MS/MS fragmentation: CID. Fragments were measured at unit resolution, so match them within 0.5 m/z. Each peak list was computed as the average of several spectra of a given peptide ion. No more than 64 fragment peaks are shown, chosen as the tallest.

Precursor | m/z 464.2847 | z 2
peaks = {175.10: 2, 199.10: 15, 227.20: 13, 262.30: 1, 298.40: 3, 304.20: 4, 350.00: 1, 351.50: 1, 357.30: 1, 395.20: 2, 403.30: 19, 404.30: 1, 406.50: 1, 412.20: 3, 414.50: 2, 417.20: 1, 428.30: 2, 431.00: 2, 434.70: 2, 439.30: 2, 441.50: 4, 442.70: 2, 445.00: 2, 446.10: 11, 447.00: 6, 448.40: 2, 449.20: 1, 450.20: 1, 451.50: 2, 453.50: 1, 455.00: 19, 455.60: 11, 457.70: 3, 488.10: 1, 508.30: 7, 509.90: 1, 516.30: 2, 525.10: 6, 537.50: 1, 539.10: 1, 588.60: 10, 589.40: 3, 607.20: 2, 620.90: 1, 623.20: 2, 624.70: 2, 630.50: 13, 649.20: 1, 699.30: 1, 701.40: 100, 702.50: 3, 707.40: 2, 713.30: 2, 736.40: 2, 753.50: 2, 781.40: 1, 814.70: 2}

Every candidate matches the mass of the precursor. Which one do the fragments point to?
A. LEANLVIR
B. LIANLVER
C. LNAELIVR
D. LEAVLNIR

Chosen: B (LIANLVER). b and y ions matched to peaks: 4 for A, 14 for B, 4 for C and 3 for D.

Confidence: confident, 99%
Annotation:
y1+ 175.10
y2+ 304.20
y3+ 403.30
y4+ 516.30
y5+ 630.50
y6+ 701.40
b2+ 227.20
b4+ 412.20
b5-NH3+ 508.30
b7-NH3+ 736.40
a2+ 199.10
precursor-H2O++ 455.60
y3+ iso1 404.30
y6+ iso1 702.50